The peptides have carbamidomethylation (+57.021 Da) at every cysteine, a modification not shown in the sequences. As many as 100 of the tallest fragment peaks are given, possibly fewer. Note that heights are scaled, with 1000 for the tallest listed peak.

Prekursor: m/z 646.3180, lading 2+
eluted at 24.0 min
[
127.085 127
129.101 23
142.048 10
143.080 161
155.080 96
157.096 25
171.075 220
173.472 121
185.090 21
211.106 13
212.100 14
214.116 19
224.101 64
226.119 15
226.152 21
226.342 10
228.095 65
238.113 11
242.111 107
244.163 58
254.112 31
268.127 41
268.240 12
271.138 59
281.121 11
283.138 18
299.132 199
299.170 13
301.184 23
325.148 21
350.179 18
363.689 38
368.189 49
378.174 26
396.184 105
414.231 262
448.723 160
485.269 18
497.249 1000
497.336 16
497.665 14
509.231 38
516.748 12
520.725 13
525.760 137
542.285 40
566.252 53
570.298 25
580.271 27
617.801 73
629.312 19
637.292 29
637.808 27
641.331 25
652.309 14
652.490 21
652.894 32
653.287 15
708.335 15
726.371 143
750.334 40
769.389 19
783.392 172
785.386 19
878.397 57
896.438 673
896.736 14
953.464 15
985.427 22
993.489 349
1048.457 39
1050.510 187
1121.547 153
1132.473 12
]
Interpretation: GP[+15.9949]AGPP[+15.9949]GPSGAP[+15.9949]GPK
Certainty: 0.90
Formula: C55H86N16O20 | Error: +0.8 ppm | Share of listed intensity explained: 87% | Observed mass: 1290.621 Da
Peak assignments: 244.163 -> y2, 301.184 -> y3, 414.231 -> y4, 485.269 -> y5, 542.285 -> y6, 726.371 -> y8, 363.689 -> y8^2, 783.392 -> y9, 896.438 -> y10, 448.723 -> y10^2, 993.489 -> y11, 497.249 -> y11^2, 1050.510 -> y12, 525.760 -> y12^2, 1121.547 -> y13, 617.801 -> y14^2, 171.075 -> b2, 242.111 -> b3, 299.132 -> b4, 396.184 -> b5, 509.231 -> b6, 566.252 -> b7, 750.334 -> b9, 878.397 -> b11, 1048.457 -> b13, 129.101 -> y1-18, 226.152 -> y2-18, 224.101 -> b3-18, 281.121 -> b4-18, 378.174 -> b5-18, 143.080 -> a2, 214.116 -> a3, 271.138 -> a4, 368.189 -> a5, 127.085 -> int. GP-28, 155.080 -> int. GP, 157.096 -> int. P[+15.9949]A-28, 185.090 -> int. P[+15.9949]A, 211.106 -> int. PP[+15.9949], 268.127 -> int. GPP[+15.9949], 325.148 -> int. GPP[+15.9949]G

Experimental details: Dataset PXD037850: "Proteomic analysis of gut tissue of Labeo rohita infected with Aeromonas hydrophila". The sample was obtained from Labeo rohita. The sample: material: intestine tissue; treatment: vehicle (PBS injection); time: 48 hours post infection. Digested with trypsin. Data were collected with HCD fragmentation on Orbitrap Fusion.